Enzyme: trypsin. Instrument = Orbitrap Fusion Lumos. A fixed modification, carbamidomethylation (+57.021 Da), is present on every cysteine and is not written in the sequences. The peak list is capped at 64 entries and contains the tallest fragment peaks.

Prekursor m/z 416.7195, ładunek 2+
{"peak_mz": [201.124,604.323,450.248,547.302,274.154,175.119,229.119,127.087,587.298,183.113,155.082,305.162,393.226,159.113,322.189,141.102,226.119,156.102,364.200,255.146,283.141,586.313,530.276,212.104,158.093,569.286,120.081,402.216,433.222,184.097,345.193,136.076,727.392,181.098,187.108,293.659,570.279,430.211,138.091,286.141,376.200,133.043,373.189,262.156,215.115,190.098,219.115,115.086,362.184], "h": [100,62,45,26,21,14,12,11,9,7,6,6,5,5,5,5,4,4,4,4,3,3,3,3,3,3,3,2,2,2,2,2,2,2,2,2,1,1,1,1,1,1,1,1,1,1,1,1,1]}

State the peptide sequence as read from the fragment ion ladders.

Neutral mass 831.424 Da (precursor m/z 416.7195, 2+).

y ions in order from the C-terminus, measured from water plus a proton (19.018):
y1 175.119: +156.101 = R
y2 322.189: +147.070 = F
y3 393.226: +71.037 = A
y4 450.248: +57.022 = G
y5 547.302: +97.054 = P
y6 604.323: +57.021 = G
Intact peptide (MH+) less the final y ion: 228.11 = maybe D + L/I, or E + V, or M + P; order not shown

b ladder from the N-terminus, baseline proton = 1.007:
b2 229.119: +228.112 = maybe D + L/I, or E + V, or M + P; order not shown
b3 286.141: +57.022 = G

From these steps alone: <228.112>GPGAFR.

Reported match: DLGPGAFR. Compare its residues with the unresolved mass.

Gap 228.112 -> DL (228.111)
Whole peptide: calculated 831.424 Da, measured 831.424.

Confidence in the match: almost certain, 99%
Identified fragments: 201.124 a2; 604.323 y6; 450.248 y4; 547.302 y5; 274.154 y5^2+; 175.119 y1; 229.119 b2; 127.087 int GP-28; 587.298 y6-17; 155.082 int GP; 305.162 y2-17; 393.226 y3; 322.189 y2; 226.119 int PGA; 283.141 int GPGA; 530.276 y5-17; 212.104 int GPG; 158.093 y1-17; 120.081 imm. F; 433.222 y4-17; 286.141 b3; 376.200 y3-17; 373.189 int PGAF; 219.115 int AF